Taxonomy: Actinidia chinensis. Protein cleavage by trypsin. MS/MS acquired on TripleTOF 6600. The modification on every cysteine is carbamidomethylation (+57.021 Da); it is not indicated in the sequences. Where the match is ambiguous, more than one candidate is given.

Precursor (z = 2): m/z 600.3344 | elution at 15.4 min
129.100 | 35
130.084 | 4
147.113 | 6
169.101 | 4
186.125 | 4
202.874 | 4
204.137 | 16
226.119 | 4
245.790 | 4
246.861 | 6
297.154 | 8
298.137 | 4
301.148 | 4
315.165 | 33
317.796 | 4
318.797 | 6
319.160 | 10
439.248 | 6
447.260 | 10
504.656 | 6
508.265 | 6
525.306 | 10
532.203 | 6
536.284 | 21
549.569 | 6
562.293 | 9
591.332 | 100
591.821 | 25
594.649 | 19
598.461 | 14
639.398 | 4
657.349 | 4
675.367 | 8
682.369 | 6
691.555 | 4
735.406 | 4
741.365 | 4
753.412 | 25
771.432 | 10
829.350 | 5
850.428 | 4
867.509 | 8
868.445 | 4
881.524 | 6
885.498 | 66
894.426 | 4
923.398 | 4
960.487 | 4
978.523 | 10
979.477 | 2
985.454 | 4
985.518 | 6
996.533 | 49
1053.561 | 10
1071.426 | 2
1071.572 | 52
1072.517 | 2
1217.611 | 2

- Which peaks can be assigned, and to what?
  m/z 591.33: parent-H2O 2+
m/z 885.50: y8
m/z 1071.57: y10
m/z 996.53: b9
m/z 315.17: b3
m/z 591.82: parent-NH3 2+
m/z 753.41: b7
m/z 536.28: y10 2+
m/z 204.14: y2
m/z 978.52: b9-H2O
m/z 319.16: y3
m/z 447.26: y4
m/z 525.31: b5
m/z 771.43: y7-NH3
m/z 1053.56: b10
m/z 562.29: y5
m/z 867.51: y8-H2O
m/z 297.15: b3-H2O
m/z 675.37: y6
m/z 147.11: y1
m/z 881.52: b8
m/z 130.08: y1-NH3
m/z 186.13: b2
m/z 298.14: b3-NH3
m/z 301.15: y3-H2O
m/z 657.35: y6-H2O
m/z 735.41: b7-H2O

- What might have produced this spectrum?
  1. KGEPLLDKDGK, probability 99%

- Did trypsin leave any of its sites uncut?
  2, C-terminal to K1 and K8.

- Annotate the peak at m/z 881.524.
  The peak at m/z 881.524 comes from b8, that is, the first 8 residues (KGEPLLDK), charge 1+.

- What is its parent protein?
  phosphoglycerate mutase (2,3-diphosphoglycerate-independent) (CEY00_Acc19094, A0A2R6QCJ5), residues 484 to 494 (not unique: other genes encoding it, 1).

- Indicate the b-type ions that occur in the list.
  b2, b3, b5, b7, b8, b9 and b10.